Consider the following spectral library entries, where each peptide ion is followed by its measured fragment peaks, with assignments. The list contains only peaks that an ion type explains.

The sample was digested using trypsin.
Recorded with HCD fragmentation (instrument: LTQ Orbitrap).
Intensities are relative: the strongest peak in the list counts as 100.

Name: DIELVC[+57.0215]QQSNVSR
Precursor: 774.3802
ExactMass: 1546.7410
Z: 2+
mz: [175.119,201.124,215.139,229.119,243.134,262.151,358.162,471.245,562.293,690.355,818.412,978.447,1077.521,1319.648]
intensity: [18,57,10,38,13,18,55,30,10,15,28,100,53,13]
assignment: ["y1","a2","int(IE-CO)","b2","int(IE)","y2","b3","b4","y5","y6","y7","y8","y9","y11"]
Match probability: 99%